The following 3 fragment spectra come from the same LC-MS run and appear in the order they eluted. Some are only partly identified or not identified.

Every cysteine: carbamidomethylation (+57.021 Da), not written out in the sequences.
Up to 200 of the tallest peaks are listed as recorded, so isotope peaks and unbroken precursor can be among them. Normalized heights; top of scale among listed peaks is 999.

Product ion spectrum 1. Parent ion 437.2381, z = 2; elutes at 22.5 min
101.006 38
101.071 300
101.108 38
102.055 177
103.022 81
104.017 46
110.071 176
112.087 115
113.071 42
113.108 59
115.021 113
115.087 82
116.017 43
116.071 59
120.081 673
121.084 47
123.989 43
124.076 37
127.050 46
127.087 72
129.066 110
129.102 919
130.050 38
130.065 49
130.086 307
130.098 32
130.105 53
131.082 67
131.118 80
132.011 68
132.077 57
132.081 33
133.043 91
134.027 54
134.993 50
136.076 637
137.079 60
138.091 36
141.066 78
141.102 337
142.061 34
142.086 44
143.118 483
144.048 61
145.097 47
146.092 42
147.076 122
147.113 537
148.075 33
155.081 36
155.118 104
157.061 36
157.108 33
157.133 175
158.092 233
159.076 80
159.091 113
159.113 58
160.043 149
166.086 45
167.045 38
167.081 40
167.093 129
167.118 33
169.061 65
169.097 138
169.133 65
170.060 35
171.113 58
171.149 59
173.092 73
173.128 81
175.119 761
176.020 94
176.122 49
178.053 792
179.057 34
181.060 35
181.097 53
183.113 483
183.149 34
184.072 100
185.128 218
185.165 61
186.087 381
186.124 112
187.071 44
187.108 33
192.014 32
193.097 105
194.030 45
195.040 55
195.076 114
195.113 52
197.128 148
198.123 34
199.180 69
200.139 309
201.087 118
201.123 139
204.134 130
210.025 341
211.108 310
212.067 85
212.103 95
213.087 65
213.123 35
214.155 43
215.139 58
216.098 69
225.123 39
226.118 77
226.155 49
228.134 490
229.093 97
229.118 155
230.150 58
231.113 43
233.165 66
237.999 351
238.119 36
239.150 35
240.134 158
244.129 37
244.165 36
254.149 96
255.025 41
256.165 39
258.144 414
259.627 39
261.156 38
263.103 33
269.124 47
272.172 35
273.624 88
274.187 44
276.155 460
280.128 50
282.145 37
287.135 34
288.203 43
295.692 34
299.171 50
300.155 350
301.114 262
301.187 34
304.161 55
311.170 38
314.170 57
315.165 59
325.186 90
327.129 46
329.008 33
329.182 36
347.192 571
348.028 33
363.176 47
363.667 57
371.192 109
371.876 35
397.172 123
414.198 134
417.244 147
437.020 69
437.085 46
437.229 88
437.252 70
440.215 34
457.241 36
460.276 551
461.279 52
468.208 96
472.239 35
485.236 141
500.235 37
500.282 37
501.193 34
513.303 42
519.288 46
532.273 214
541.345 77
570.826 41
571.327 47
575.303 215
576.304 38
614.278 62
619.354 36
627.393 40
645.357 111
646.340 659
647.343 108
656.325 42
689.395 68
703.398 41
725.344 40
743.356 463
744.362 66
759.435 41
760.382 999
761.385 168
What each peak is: 101.108 [immonium K] | 102.055 [immonium E] | 129.102 [y1-H2O+] | 130.086 [y1-NH3+] | 147.113 [y1+] | 200.139 [a2+] | 211.108 [b2-NH3+] | 228.134 [b2+] | 258.144 [y2-H2O+] | 276.155 [y2+] | 282.145 [b3-NH3+] | 299.171 [b3+] | 300.155 [int. ADL] | 301.114 [int. NAD] | 314.170 [int. LAE] | 329.182 [y3-H2O+] | 347.192 [y3+] | 371.192 [int. ADLA] | 397.172 [b4-NH3+] | 414.198 [b4+] | 460.276 [y4+] | 461.279 [y4+ isotope] | 575.303 [y5+] | 576.304 [y5+ isotope] | 646.340 [y6+] | 647.343 [y6+ isotope] | 743.356 [y7-NH3+] | 744.362 [y7-NH3+ isotope] | 760.382 [y7+] | 761.385 [y7+ isotope]
Matches:
1. INADLAEK 0.99

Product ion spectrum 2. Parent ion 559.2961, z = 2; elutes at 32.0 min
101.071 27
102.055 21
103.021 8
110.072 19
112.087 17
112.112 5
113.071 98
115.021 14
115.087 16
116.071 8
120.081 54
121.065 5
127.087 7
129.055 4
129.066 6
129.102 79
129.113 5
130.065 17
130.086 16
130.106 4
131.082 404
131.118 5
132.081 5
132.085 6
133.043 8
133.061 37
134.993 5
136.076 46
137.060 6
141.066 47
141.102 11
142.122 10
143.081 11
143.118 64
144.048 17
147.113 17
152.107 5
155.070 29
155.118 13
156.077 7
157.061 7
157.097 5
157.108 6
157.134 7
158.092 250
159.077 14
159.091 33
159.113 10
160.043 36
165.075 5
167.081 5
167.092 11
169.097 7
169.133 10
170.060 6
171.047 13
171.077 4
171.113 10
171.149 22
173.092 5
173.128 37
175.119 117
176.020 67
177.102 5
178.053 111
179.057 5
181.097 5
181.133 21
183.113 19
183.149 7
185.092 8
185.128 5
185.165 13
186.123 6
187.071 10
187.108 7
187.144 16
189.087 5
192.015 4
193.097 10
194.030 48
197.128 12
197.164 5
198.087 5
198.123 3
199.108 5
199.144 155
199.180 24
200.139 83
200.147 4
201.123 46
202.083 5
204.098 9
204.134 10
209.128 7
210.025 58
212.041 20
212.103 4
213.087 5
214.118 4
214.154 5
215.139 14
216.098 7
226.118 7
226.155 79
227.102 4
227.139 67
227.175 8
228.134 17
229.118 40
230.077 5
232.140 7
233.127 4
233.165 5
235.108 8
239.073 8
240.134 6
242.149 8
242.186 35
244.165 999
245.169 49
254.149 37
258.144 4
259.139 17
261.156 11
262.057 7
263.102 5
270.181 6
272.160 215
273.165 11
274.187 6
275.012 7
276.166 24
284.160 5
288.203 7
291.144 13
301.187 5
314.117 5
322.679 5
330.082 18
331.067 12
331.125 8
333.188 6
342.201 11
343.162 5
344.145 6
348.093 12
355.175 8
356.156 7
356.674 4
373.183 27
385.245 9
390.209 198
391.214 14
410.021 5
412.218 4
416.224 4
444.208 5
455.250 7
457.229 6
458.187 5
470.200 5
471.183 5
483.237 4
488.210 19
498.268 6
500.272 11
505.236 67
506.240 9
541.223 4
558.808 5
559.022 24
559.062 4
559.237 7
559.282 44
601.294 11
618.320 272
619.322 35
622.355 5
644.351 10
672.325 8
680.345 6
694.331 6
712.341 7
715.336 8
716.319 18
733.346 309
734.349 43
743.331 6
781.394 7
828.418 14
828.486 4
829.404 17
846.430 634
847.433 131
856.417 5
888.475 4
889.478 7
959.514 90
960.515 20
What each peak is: nothing assigned
Matches: unknown

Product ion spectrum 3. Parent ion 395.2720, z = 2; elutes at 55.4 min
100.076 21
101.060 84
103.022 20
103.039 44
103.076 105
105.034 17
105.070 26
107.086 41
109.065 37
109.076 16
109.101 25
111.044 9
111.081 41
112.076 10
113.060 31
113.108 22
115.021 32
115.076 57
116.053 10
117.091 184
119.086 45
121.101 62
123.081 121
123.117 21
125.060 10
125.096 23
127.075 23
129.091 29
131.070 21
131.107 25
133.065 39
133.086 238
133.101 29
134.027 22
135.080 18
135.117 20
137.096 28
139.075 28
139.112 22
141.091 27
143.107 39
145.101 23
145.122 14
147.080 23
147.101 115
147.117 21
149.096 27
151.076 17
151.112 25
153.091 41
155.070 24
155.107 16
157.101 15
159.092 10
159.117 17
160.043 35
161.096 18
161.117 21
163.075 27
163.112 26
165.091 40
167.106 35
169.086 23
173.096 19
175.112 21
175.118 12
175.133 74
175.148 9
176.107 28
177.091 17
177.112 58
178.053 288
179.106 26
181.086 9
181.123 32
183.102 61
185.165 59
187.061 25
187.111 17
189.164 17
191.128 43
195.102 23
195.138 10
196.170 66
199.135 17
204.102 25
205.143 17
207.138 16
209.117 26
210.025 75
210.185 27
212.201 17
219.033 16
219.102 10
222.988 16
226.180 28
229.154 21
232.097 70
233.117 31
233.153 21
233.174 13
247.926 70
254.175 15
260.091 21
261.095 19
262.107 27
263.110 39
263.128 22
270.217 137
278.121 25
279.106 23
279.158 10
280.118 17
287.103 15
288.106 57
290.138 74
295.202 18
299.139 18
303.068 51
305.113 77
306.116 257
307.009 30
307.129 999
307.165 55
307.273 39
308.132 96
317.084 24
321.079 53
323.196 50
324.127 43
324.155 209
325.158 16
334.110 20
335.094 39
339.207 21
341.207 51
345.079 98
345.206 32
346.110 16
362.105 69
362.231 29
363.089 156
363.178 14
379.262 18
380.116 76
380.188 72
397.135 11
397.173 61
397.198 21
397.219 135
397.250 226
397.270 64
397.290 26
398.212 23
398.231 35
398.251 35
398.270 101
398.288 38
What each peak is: nothing assigned
Matches: not identified

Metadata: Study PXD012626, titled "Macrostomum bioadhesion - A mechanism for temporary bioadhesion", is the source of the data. The sample comes from Macrostomum lignano. The sample: strain: DV1; material: adhesive footprints. The proteins were cleaved with trypsin. Instrument used: Q Exactive. Fragmentation used: HCD.